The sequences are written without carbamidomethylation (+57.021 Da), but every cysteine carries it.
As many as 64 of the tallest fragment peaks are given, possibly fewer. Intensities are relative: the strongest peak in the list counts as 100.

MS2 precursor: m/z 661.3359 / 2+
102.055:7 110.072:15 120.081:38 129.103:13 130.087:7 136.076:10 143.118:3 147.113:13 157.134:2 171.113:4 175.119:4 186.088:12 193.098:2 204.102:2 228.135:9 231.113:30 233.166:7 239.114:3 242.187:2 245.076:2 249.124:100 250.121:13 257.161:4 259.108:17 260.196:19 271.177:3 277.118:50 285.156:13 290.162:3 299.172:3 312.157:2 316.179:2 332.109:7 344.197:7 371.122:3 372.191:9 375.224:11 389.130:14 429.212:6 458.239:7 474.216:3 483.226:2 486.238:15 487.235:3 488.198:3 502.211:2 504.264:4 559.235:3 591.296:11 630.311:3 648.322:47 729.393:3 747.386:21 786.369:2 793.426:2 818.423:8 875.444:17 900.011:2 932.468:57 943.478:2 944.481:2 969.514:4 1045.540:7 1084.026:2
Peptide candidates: {"EFIGGAVGSEDLK": "high, 99%"}
PTMs: none; Molecular formula: C58H92N14O21; Calculated mass: 1320.6561 Da; Precursor error: +0.8 ppm; Cleavages seen: 11 of 12; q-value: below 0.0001; From protein: CsbD-like domain-containing protein (NCU04635, Q1K6H8); Location: 89-101; Protein's organism: Neurospora crassa; Residues whose order the peaks leave open: E1-F2
Fragment ions: a1 102.06; imm. F 120.08; y1-H2O 129.10; y1-NH3 130.09; internal IG-CO 143.12; y1 147.11; internal IG 171.11; internal GGA 186.09; internal IGG 228.14; y2-H2O 242.19; internal ED 245.08; a2 249.12; b2-H2O 259.11; y2 260.20; b2 277.12; internal GGAV 285.16; internal IGGA 299.17; internal SED 332.11; b3-H2O 372.19; y3 375.22; internal GSED 389.13; b4-H2O 429.21; b5-H2O 486.24; y4-NH3 487.24; y4 504.26; y5 591.30; y6-H2O 630.31; y6 648.32; y7 747.39; y8 818.42; y9 875.44; y10 932.47; y11 1045.54

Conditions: The sample was prepared from Neurospora crassa. Sample conditions: strain: FGSC 2489; genotype: wild type; medium: Vogel's salts, pre-grown on 2% sucrose; treatment: D-galacturonic acid + L-rhamnose; dose: 1 mM each; time: 2 minute. Digestion protease: trypsin. The peptides were measured on Q Exactive.